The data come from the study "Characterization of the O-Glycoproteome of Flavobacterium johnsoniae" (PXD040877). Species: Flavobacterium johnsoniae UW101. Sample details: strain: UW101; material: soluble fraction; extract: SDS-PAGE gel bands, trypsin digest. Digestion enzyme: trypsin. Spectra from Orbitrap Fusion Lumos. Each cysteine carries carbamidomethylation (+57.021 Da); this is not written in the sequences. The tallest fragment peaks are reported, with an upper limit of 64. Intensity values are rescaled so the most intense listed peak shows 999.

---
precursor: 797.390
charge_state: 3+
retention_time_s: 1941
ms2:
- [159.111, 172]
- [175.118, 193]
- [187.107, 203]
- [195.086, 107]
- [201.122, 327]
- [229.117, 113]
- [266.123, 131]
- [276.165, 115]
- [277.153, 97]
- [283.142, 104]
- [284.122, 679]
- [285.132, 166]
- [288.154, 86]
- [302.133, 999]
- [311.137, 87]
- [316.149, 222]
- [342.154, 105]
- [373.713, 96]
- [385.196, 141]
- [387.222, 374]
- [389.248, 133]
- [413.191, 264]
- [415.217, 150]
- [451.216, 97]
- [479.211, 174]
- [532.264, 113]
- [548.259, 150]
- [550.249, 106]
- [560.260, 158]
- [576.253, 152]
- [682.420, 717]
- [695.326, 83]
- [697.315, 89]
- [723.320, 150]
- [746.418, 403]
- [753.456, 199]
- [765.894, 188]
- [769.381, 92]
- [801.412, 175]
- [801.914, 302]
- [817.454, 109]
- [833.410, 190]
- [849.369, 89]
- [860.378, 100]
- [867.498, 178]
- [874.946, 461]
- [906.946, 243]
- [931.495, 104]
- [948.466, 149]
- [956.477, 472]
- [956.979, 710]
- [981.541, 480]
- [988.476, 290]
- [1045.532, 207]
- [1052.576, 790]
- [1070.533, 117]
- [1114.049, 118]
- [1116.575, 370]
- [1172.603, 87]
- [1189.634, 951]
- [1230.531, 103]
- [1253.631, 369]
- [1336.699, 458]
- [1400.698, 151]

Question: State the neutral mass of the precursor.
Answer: 2389.148 Da. Working: subtract the proton mass 1.00728 from the m/z, then multiply by 3.

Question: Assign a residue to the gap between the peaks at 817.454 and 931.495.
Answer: They sit 114.041 apart, and that matches asparagine (N) (residue mass 114.043).

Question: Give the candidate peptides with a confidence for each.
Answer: VSDIYFAGHFHANNAPM[Oxidation]ILTR [99%]

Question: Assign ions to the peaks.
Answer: 159.111 [a2], 175.118 [y1], 187.107 [b2], 266.123 [int AGH], 276.165 [y2], 284.122 [b3-H2O], 302.133 [b3], 316.149 [int SDI], 342.154 [int GHF], 373.713 [y6(2+)], 387.222 [a4], 389.248 [y3], 413.191 [int FAGH], 415.217 [b4], 479.211 [int SDIY], 560.260 [b10-H2O(2+)], 682.420 [y6-CH4SO], 746.418 [y6], 753.456 [y7-CH4SO], 769.381 [y13(2+)], 801.412 [y15-CH4SO(2+)], 801.914 [y15-CH4SO(2+) isotope], 817.454 [y7], 833.410 [y15(2+)], 867.498 [y8-CH4SO], 874.946 [y16-CH4SO(2+)], 906.946 [y16(2+)], 931.495 [y8], 956.477 [y17-CH4SO(2+)], 956.979 [y17-CH4SO(2+) isotope], 981.541 [y9-CH4SO], 988.476 [y17(2+)], 1045.532 [y9], 1052.576 [y10-CH4SO], 1116.575 [y10], 1189.634 [y11-CH4SO], 1253.631 [y11], 1336.699 [y12-CH4SO], 1400.698 [y12]

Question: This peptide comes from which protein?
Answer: Saccharopine dehydrogenase [NAD(+), L-lysine-forming] (Fjoh_4787, A5FAH7), residues 258 to 278.

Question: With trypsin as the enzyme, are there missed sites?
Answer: The peptide contains none.

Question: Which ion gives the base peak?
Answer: The signal at m/z 302.133 is annotated b3: the first 3 residues (VSD), charge 1+.

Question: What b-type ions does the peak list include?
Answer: b2, b3 and b4.